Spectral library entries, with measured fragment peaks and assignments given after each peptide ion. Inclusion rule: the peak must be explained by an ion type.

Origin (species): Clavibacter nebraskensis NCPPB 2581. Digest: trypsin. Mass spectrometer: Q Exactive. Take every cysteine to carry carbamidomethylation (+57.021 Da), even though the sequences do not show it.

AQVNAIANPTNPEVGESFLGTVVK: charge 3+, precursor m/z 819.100
200.102;0.019 = b2
227.102;0.019 = internal PE
295.139;0.023 = internal NPT-18
299.169;0.023 = b3
313.150;0.018 = internal NPT
326.170;0.014 = internal PEV
467.226;0.015 = b5-17
484.250;0.044 = b5
503.315;0.059 = y5
580.311;0.014 = b6-17
597.333;0.051 = b6
616.402;0.062 = y6
668.373;0.016 = b7
672.365;0.012 = y13-18^2
681.367;0.139 = y13^2
763.466;0.057 = y7
765.384;0.048 = b8-17
850.494;0.106 = y8
979.538;0.082 = y9
1036.560;0.761 = y10
1135.634;0.393 = y11
1264.669;0.077 = y12
1361.726;1.000 = y13
Conf.: 0.99

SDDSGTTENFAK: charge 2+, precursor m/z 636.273
129.102;0.013 = y1-18
130.086;0.011 = y1-17
145.061;0.011 = internal SG
147.112;0.010 = y1
159.076;0.024 = internal GT
175.071;0.091 = a2
185.055;0.017 = b2-18
203.065;0.228 = b2
218.149;0.023 = y2
300.080;0.036 = b3-18
318.094;0.169 = b3
365.217;0.036 = y3
479.258;0.106 = y4
608.299;0.193 = y5
709.343;0.439 = y6
810.399;0.271 = y7
849.412;0.203 = y8-18
867.411;1.000 = y8
954.443;0.553 = y9
1069.467;0.282 = y10
Conf.: 0.99